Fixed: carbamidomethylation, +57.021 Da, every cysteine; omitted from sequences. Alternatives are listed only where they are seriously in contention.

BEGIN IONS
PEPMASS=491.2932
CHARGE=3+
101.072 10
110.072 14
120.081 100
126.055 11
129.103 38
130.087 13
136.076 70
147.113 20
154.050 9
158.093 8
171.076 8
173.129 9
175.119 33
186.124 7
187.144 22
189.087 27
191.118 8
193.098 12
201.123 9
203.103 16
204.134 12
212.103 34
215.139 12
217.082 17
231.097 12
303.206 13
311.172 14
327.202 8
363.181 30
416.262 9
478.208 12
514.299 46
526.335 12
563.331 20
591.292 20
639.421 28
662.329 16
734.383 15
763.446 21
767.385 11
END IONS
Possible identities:
1. KLQVGLVGYPNVGK, firm
PTMs: none; Molecular formula: C68H114N18O18; Precursor error: +1.3 ppm; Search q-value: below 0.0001; Measured neutral mass: 1470.858 Da
Fragment assignments: 101.072 is imm. Q, 129.103 is y1-H2O, 130.087 is y1-NH3, 136.076 is imm. Y, 147.113 is y1, 186.124 is y2-H2O, 204.134 is y2, 303.206 is y3, 311.172 is PNV internal, 327.202 is GLVG internal, 514.299 is y5, 526.335 is b5, 639.421 is b6, 734.383 is y7

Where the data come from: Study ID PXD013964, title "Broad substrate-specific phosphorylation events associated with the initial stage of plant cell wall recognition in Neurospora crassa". Biological source: Neurospora crassa. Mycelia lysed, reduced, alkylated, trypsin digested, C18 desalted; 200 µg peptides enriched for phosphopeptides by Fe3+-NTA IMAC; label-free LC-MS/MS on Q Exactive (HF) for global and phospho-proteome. The sample: strain: FGSC 2489; genotype: wild type; medium: Vogel's salts, pre-grown on 2% sucrose; treatment: D-galacturonic acid + L-rhamnose; dose: 1 mM each; time: 2 minute. The proteins had been digested by trypsin.